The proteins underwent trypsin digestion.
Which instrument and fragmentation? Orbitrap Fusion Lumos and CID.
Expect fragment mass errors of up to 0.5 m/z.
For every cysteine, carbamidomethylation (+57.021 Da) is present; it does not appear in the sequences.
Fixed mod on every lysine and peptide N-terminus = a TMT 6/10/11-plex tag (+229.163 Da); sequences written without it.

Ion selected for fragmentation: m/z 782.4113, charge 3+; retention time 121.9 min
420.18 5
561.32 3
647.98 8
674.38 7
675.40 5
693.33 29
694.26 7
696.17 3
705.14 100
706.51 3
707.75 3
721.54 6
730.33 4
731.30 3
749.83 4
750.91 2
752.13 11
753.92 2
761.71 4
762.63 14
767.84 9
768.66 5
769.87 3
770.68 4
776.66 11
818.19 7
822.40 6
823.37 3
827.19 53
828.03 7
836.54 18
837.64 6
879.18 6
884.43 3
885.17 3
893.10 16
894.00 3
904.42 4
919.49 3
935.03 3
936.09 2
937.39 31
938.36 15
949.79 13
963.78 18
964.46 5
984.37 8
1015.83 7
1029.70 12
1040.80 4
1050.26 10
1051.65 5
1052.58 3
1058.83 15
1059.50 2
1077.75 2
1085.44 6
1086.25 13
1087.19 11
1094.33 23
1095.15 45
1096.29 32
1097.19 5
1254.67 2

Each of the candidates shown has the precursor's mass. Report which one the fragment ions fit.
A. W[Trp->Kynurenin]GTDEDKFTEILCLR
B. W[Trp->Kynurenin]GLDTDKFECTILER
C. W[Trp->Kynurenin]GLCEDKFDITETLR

Chosen: A (W[Trp->Kynurenin]GTDEDKFTEILCLR).

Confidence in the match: probable
Peak annotations:
y4	561.32
y5	674.38
y7	904.42
y8	1051.65
y9^2	705.14
y10^2	762.63
y11^2	827.19
y13^2	935.03
y14^2	963.78
b1	420.18
b4	693.33
b5	822.40
b6	937.39
b7^2	647.98
b8^2	721.54
b10^2	836.54
b11^2	893.10
b12^2	949.79
b13^2	1029.70
b14^2	1086.25
b6-H2O	919.49
precursor-H2O^3	776.66
b4 iso1	694.26
b5 iso1	823.37
b6 iso1	938.36
y8 iso1	1052.58